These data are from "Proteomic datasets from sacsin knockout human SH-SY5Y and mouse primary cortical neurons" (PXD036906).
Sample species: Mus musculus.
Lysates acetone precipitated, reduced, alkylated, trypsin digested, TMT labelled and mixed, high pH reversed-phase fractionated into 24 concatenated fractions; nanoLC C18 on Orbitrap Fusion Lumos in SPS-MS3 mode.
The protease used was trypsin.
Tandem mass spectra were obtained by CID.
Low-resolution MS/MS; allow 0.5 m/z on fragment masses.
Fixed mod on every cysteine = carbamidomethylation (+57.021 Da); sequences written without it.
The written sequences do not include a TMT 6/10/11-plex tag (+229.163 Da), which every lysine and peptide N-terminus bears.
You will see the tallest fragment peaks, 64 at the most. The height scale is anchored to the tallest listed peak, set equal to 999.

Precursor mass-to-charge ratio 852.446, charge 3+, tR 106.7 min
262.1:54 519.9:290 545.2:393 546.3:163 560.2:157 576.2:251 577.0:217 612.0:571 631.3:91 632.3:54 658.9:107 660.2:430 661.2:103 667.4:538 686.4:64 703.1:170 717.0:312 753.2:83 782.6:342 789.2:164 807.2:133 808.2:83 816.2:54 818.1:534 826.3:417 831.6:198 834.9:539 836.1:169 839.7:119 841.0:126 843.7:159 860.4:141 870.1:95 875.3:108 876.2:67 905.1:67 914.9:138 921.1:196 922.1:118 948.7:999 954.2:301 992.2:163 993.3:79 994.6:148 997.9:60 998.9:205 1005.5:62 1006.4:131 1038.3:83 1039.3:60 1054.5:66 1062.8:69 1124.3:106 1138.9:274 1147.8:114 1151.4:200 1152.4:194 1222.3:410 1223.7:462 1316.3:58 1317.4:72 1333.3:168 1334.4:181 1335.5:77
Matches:
* MLTATQYIAPLMANFDPSVSR | almost certain, 99%
Modified residues: only the fixed ones | Elemental formula: C111[13C]4H184N27[15N]O33S2 | Theoretical neutral mass: 2554.3127 Da | Explained intensity: 51% | Protein: Plexin domain-containing protein 2 (Plxdc2, Q9DC11)
Peak labels:
262.1 54 y2
519.9 290 unassigned
545.2 393 y5
546.3 163 y5 13C
560.2 157 unassigned
576.2 251 unassigned
577.0 217 unassigned
612.0 571 unassigned
631.3 91 unassigned
632.3 54 unassigned
658.9 107 unassigned
660.2 430 y6 or b10^2
661.2 103 unassigned
667.4 538 y12^2
686.4 64 unassigned
703.1 170 y13^2
717.0 312 b11^2
753.2 83 unassigned
782.6 342 b12^2
789.2 164 y7-H2O
807.2 133 y7
808.2 83 y7 13C
816.2 54 unassigned
818.1 534 b13^2
826.3 417 unassigned
831.6 198 unassigned
834.9 539 unassigned
836.1 169 unassigned
839.7 119 unassigned
841.0 126 y15^2
843.7 159 unassigned
860.4 141 unassigned
870.1 95 unassigned
875.3 108 b6
876.2 67 b6 13C
905.1 67 y16^2
914.9 138 unassigned
921.1 196 y8
922.1 118 y8 13C
948.7 999 b15^2
954.2 301 unassigned
992.2 163 y9
993.3 79 y9 13C
994.6 148 unassigned
997.9 60 unassigned
998.9 205 unassigned
1005.5 62 unassigned
1006.4 131 b16^2
1038.3 83 b7
1039.3 60 b7 13C
1054.5 66 b17^2
1062.8 69 unassigned
1124.3 106 unassigned
1138.9 274 unassigned
1147.8 114 b19^2
1151.4 200 b8
1152.4 194 unassigned
1222.3 410 b9
1223.7 462 unassigned
1316.3 58 y12-NH3
1317.4 72 unassigned
1333.3 168 y12
1334.4 181 unassigned
1335.5 77 unassigned